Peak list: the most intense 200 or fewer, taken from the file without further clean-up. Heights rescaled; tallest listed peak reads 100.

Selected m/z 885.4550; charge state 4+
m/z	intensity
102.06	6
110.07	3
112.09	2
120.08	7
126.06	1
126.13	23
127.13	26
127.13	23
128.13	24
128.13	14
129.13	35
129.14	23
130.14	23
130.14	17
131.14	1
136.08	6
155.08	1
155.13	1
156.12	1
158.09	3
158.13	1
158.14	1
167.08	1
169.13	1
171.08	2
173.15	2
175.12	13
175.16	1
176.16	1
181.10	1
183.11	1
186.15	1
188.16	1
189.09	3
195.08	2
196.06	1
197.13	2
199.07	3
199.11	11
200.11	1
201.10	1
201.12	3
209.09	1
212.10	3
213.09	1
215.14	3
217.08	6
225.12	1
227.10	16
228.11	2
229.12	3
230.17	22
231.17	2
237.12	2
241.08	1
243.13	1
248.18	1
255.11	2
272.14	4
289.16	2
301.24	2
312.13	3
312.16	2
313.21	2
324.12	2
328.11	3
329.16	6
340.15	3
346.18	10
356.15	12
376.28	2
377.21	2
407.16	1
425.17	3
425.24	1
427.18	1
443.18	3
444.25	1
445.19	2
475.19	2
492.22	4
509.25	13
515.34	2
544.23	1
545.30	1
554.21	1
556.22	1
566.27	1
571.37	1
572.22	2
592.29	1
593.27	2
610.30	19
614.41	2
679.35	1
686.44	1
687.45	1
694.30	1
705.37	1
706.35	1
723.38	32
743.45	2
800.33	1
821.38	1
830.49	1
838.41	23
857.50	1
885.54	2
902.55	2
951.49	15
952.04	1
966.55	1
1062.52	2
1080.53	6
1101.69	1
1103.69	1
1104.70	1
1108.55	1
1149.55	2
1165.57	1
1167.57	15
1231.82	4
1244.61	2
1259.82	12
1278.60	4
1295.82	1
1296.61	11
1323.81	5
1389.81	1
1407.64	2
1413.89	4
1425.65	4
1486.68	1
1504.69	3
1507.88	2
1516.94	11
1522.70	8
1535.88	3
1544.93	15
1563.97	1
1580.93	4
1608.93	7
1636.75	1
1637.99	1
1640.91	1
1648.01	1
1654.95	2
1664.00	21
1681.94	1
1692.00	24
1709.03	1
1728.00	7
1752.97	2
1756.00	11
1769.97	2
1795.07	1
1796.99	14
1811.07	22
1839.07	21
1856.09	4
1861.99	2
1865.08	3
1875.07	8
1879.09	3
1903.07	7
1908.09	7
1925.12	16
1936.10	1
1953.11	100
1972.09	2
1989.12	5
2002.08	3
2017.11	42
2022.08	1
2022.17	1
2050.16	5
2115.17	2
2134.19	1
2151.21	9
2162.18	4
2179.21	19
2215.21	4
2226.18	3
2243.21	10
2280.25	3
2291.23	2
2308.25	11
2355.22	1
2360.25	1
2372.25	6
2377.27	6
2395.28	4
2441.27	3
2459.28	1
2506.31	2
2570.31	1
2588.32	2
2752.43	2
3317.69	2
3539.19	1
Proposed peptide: [+229.1629]-MM[+15.9949]TK[+229.1629]K[+229.1629]PGMFFNPEESELDLTYGNR (0.90)
Modified residues: a TMT 6/10/11-plex tag on the N-terminus, oxidation on M2, a TMT 6/10/11-plex tag on K4 and a TMT 6/10/11-plex tag on K5 | Theoretical neutral mass: 3537.7915 Da | Intensity explained: 72% | Bonds covered: 18 of 23 | Taxon: Homo sapiens | Precursor neutral mass: 3537.791 Da | Residues whose order the peaks leave open: M1-K4, P6-M8
Peak identities: 102.06 = immonium E, 112.09 = immonium R-NH3, 120.08 = immonium F, 126.13 = tag reporter, 127.13 = tag reporter, 127.13 = tag reporter, 128.13 = tag reporter, 128.13 = tag reporter, 129.13 = tag reporter, 129.14 = tag reporter, 130.14 = tag reporter, 130.14 = tag reporter, 131.14 = tag reporter, 136.08 = immonium Y, 158.09 = y(1)-NH3, 175.12 = y(1), 230.17 = tag ion, 231.17 = tag ion M+1, 272.14 = y(2)-NH3, 289.16 = y(2), 329.16 = y(3)-NH3, 346.18 = y(3), 356.15 = internal-PEE, 443.18 = internal-PEES, 444.25 = b(2)-CH4SO, 445.19 = internal-SELD, 492.22 = y(4)-NH3, 509.25 = y(4), 545.30 = b(3)-CH4SO, 572.22 = internal-PEESE, 592.29 = y(5)-H2O, 593.27 = y(5)-NH3, 610.30 = y(5), 694.30 = internal-PGMFFN, 705.37 = y(6)-H2O, 706.35 = y(6)-NH3, 723.38 = y(6), 821.38 = y(7)-NH3, 838.41 = y(7), 902.55 = b(4)-CH4SO, 951.49 = y(8), 952.04 = b(10)++, 966.55 = b(4), 1062.52 = y(9)-H2O, 1080.53 = y(9), 1149.55 = y(10)-H2O, 1167.57 = y(10), 1259.82 = b(5)-CH4SO, 1278.60 = y(11)-H2O, 1295.82 = a(5), 1296.61 = y(11), 1323.81 = b(5), 1407.64 = y(12)-H2O, 1413.89 = b(7)-CH4SO, 1425.65 = y(12), 1504.69 = y(13)-H2O, 1522.70 = y(13), 1544.93 = b(8)-CH4SO, 1580.93 = a(8), 1608.93 = b(8), 1636.75 = y(14), 1692.00 = b(9)-CH4SO, 1728.00 = a(9), 1756.00 = b(9), 1839.07 = b(10)-CH4SO, 1875.07 = a(10), 1903.07 = b(10), 1953.11 = b(11)-CH4SO, 1989.12 = a(11), 2017.11 = b(11), 2050.16 = b(12)-CH4SO, 2179.21 = b(13)-CH4SO, 2215.21 = a(13), 2226.18 = b(13)-NH3, 2243.21 = b(13), 2308.25 = b(14)-CH4SO, 2355.22 = b(14)-NH3, 2372.25 = b(14), 2395.28 = b(15)-CH4SO, 2441.27 = b(15)-H2O, 2459.28 = b(15), 2570.31 = b(16)-H2O, 2588.32 = b(16), 2752.43 = b(18)-CH4SO

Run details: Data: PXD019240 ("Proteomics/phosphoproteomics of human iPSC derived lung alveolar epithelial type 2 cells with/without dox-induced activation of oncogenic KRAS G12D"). Material from Homo sapiens was analysed. Conditions of this sample: strain: iPSC line with NKX2-1 GFP and SFTPC tdTomato reporters; material: iPSC-derived alveolar epithelial type 2 cells; genotype: doxycycline-inducible KRAS G12D in AAVS1; extract: whole proteome; tmt mix: doxycycline vs vehicle. The enzyme used for digestion was trypsin. Analysis was carried out on Q Exactive HF-X. Fragment m/z values are singly charged equivalents where a charge could be assigned, and as recorded otherwise.